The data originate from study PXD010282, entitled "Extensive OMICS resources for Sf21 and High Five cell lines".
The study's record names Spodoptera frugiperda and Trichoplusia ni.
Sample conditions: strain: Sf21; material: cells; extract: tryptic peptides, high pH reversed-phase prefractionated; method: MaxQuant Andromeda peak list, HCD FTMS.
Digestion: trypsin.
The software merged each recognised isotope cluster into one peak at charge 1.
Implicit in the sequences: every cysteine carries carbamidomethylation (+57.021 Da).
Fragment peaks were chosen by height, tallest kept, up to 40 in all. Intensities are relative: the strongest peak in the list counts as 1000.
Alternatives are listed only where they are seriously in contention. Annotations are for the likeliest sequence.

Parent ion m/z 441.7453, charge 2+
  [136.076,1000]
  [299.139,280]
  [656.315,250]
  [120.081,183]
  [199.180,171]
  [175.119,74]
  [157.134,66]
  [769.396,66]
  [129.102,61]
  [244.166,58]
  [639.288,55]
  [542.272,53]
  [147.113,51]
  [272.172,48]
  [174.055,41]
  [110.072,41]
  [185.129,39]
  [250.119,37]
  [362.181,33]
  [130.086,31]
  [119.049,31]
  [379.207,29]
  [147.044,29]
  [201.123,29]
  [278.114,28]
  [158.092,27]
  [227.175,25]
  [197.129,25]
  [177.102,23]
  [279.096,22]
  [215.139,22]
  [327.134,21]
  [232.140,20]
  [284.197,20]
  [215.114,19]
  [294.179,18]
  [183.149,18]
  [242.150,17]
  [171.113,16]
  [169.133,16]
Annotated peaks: 136.08 imm. Y, 656.32 y5, 120.08 imm. F, 199.18 a2, 175.12 y1, 769.40 y6, 639.29 y5-NH3, 542.27 y4, 250.12 internal-NY-CO, 362.18 y3-NH3, 379.21 y3, 278.11 internal-NY, 158.09 y1-NH3, 227.18 b2, 232.14 y2, 215.11 y2-NH3
Rank 1: IINYFGR [0.99]
Formula: C42H63N11O10
Calculated monoisotopic mass: 881.4759 Da
Backbone bonds with an ion: 6 of 6
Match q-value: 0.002
Order not fixed by the main ion series: none